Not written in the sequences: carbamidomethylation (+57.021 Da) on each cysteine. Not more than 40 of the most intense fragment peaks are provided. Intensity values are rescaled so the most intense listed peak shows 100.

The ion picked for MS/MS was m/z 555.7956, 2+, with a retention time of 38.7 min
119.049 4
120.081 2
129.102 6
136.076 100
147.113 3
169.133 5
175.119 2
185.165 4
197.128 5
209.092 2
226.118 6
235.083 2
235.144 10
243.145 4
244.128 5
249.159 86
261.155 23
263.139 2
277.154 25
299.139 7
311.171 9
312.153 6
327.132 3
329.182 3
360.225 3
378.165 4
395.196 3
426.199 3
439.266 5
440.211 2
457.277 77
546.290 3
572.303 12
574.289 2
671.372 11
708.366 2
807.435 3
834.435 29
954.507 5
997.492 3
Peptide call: LYYVDPVNK (high)
Intensity explained: 91% | Protein's organism: Homo sapiens
Fragment assignments:
m/z 129.102: y1-H2O
m/z 136.076: immonium Y
m/z 147.113: y1
m/z 169.133: internal-PV-CO
m/z 197.128: internal-PV
m/z 235.144: internal-YV-CO
m/z 243.145: y2-H2O
m/z 244.128: y2-NH3
m/z 249.159: a2
m/z 261.155: y2
m/z 263.139: internal-YV
m/z 277.154: b2
m/z 299.139: internal-YY-CO
m/z 311.171: internal-PVN
m/z 312.153: internal-VDP
m/z 327.132: internal-YY
m/z 360.225: y3
m/z 378.165: internal-YVD
m/z 426.199: internal-YYV
m/z 439.266: y4-H2O
m/z 457.277: y4
m/z 572.303: y5
m/z 671.372: y6
m/z 834.435: y7
m/z 997.492: y8

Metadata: The analysed material came from Homo sapiens. Frag. method: HCD.